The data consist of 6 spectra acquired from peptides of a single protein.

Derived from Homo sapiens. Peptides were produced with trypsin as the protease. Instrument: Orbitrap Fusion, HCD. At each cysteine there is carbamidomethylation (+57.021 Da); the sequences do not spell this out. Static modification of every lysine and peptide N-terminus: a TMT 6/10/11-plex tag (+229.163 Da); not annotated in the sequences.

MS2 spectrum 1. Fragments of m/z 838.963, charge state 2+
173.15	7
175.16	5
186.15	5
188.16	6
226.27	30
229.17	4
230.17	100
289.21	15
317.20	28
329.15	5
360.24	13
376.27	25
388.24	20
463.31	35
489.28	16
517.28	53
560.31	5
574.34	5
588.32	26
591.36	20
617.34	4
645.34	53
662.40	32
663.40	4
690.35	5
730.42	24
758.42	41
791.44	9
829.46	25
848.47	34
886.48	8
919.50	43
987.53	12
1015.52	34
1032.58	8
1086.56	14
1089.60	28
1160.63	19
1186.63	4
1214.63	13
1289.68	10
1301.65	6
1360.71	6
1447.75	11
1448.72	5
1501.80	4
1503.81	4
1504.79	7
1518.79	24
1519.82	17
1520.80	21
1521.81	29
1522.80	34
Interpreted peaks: y1 +K 376.27; y2 +S 463.31; y3 +Q 591.36; y4 +A 662.40; y5 +E 791.44; y6 +G 848.47; y7 +A 919.50; y8 +I 1032.58; y9 +G 1089.60; y10 +A 1160.63; y11 +E 1289.68; y12 +A 1360.71; b1 +S 317.20; b2 +A 388.24; b3 +E 517.28; b4 +A 588.32; b5 +G 645.34; b6 +I 758.42; b7 +A 829.46; b8 +G 886.48; b9 +E 1015.52; b10 +A 1086.56; b11 +Q 1214.63; b12 +S 1301.65; y3-NH3 574.34; a1 289.21; a2 360.24; a3 489.28; a6 730.42; a9 987.53; internal EAQ 329.15; cleaved tag 230.17
Candidate sequences:
1) SAEAGIAGEAQSK, 99%

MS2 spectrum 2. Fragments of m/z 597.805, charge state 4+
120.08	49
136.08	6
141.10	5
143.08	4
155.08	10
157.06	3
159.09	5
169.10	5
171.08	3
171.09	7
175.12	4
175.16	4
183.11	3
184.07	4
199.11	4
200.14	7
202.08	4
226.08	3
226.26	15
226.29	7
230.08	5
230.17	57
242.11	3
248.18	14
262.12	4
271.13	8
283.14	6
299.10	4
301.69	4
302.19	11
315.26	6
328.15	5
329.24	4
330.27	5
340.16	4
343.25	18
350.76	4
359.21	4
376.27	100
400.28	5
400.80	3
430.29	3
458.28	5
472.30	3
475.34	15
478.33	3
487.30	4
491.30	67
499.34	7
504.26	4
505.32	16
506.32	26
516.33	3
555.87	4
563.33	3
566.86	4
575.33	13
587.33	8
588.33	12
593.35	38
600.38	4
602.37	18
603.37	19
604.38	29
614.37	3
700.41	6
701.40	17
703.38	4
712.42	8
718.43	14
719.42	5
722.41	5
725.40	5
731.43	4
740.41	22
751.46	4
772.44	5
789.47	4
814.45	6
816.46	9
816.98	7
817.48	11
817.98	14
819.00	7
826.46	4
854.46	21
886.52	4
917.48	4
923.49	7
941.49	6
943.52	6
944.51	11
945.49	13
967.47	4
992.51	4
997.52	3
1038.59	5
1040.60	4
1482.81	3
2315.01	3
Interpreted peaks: y1 +K 376.27; y2 +D 491.30; y3 +L 604.38; y4 +N 718.43; y5 +A 789.47; y6 +P 886.52; b1 +I 343.25; b2 +Y 506.32; b3 +S 593.35; b4 +F 740.41; b5 +N 854.46; b6 +S 941.49; y4-NH3 701.40; y5-NH3 772.44; b3-H2O 575.33; b4-H2O 722.41; a1 315.26; a4 712.42; a5 826.46; internal PA-CO 141.10; internal GP 155.08; internal PA 169.10; internal NS-H2O 184.07; internal NS 202.08; internal ND 230.08; internal SGP 242.11; internal FN 262.12; internal PAN 283.14; imm F 120.08; imm Y 136.08; cleaved tag 230.17
Candidate sequences:
1) IYSFNSTNDSSGPANLDK, 99%

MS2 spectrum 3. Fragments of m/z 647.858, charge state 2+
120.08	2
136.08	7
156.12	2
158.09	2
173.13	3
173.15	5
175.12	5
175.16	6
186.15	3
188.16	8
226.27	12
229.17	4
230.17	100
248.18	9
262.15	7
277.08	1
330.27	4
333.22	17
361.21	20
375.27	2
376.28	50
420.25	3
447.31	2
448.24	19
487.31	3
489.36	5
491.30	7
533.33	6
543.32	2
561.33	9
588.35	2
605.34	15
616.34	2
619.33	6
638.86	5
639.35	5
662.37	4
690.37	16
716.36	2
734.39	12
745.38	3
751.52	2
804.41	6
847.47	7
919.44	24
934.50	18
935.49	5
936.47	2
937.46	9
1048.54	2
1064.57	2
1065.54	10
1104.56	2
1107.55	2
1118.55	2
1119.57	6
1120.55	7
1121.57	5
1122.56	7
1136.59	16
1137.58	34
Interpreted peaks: y1 +K 376.28; y2 +D 491.30; y3 +N 605.34; y4 +E 734.39; y5 +L 847.47; y6 +S 934.50; b1 +M 361.21; b2 +S 448.24; b3 +L 561.33; b4 +E 690.37; b5 +N 804.41; b6 +D 919.44; b3-H2O 543.32; a1 333.22; a2 420.25; a3 533.33; a4 662.37; parent-H2O^2 638.86; parent-NH3^2 639.35; cleaved tag 230.17
Candidate sequences:
1) MSLENDK, 99%

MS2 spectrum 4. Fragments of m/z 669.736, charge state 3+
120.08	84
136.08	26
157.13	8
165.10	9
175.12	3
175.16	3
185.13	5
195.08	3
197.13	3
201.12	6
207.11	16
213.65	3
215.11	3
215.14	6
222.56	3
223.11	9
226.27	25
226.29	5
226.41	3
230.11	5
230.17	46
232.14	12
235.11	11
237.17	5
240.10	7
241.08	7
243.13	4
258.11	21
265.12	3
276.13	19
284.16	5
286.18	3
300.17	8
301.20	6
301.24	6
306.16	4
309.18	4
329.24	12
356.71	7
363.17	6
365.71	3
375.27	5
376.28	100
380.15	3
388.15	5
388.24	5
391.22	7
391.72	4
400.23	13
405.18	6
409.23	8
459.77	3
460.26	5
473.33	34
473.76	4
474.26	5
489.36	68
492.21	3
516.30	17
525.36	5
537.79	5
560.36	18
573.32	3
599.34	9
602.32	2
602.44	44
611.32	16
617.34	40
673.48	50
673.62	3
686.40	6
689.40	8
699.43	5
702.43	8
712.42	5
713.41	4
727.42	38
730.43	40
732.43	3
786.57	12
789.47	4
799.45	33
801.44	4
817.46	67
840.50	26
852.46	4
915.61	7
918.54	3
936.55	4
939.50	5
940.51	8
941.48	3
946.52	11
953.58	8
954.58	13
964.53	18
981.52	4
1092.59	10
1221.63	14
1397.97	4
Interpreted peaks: y1 +K 376.28; y2 +L 489.36; y3 +L 602.44; y4 +A 673.48; y5 +I 786.57; y6 +E 915.61; b1 +A 301.20; b2 +S 388.24; b3 +Q 516.30; b4 +T 617.34; b5 +L 730.43; b6 +S 817.46; b7 +F 964.53; b8 +Q 1092.59; b9 +E 1221.63; b4-H2O 599.34; b5-H2O 712.42; b6-H2O 799.45; b7-H2O 946.52; a5 702.43; a6 789.47; internal IA-CO 157.13; internal IA 185.13; internal TL-H2O 197.13; internal LS 201.12; internal SF-CO 207.11; internal TL 215.14; internal QT 230.11; internal SF 235.11; internal QE-H2O 240.10; internal EI 243.13; internal QE 258.11; internal FQ 276.13; internal SFQ 363.17; internal FQE 405.18; internal SFQE 492.21; imm F 120.08; cleaved tag 230.17
Candidate sequences:
1) ASQTLSFQEIALLK, 99%

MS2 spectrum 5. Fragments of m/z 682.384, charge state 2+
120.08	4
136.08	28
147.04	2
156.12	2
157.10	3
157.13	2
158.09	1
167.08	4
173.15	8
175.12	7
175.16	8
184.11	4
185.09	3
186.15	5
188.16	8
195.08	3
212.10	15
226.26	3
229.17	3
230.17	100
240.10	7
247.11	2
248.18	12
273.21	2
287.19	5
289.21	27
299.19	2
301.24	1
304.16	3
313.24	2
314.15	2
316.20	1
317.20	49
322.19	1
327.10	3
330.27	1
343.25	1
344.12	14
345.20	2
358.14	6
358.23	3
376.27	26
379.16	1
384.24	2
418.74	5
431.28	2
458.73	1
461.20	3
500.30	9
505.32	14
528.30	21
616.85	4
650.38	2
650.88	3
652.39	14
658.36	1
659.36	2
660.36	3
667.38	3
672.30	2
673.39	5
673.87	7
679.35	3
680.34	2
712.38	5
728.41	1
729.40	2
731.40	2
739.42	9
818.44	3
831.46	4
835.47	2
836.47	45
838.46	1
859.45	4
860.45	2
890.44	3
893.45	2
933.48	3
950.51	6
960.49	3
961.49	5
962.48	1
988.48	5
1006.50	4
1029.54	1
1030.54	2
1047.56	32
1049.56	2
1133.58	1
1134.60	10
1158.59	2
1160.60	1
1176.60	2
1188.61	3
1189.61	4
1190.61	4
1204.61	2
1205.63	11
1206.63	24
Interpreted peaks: y1 +K 376.27; y2 +E 505.32; y3 +F 652.39; y4 +S 739.42; y5 +P 836.47; y5^2 418.74; y6 +N 950.51; y7 +P 1047.56; b1 +S 317.20; b3 +PN 528.30; b5 +PS 712.38; b6 +F 859.45; b7 +E 988.48; y6-NH3 933.48; y7-NH3 1030.54; a1 289.21; a3 500.30; a6 831.46; parent-NH3^2 673.87; internal PS-CO 157.10; internal PS-H2O 167.08; internal PN-CO 184.11; internal PS 185.09; internal PN 212.10; internal PSFE 461.20; internal PNPSFE 672.30; imm F 120.08; cleaved tag 230.17
Candidate sequences:
1) SPNPSFEK, 99%

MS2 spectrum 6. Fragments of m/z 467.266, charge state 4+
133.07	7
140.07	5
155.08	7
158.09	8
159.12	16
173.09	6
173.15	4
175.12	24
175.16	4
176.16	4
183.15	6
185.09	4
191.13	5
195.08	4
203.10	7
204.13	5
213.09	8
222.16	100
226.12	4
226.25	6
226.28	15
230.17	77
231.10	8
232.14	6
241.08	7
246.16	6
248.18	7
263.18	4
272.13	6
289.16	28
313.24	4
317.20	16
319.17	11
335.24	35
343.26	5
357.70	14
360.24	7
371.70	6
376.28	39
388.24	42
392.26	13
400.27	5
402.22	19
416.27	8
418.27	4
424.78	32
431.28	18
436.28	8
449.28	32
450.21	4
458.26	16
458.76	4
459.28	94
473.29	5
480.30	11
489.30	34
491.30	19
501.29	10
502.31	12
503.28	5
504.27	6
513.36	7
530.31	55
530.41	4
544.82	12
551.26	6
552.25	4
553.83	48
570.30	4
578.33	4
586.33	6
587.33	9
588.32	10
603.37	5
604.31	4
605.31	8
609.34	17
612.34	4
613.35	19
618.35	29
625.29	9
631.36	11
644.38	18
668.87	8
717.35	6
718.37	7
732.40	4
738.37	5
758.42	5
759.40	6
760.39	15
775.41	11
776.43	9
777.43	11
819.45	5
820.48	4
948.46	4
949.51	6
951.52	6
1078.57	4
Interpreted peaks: y1 +K 376.28; y2 +D 491.30; y2^2 246.16; y3^2 +K 424.78; y4^2 +E 489.30; y5^2 +E 553.83; y6^2 +E 618.35; y7^2 +T 668.87; y10^2 +AAA 775.41; b1 +S 317.20; b2 +A 388.24; b3 +A 459.28; b4 +A 530.31; b5 +T 631.36; b6 +E 760.39; y2-H2O 473.29; y3-NH3^2 416.27; y4-H2O^2 480.30; y5-H2O^2 544.82; y6-H2O^2 609.34; b5-H2O 613.35; a2 360.24; a3 431.28; a5 603.37; internal AT-H2O 155.08; internal AT 173.09; internal TE-CO 203.10; internal TE-H2O 213.09; internal TE 231.10; cleaved tag 230.17
Candidate sequences:
1) SAAATEEEKDK, 99%

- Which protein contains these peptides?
  ATP-dependent RNA helicase DHX29 (DHX29, Q7Z478).

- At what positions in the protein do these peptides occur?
  SAEAGIAGEAQSK (27-39), IYSFNSTNDSSGPANLDK (66-83), SAAATEEEKDK (347-357), SPNPSFEK (394-401), ASQTLSFQEIALLK (1204-1217), MSLENDK (1349-1355).

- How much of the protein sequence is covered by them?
  Coverage 5% (71/1369 residues).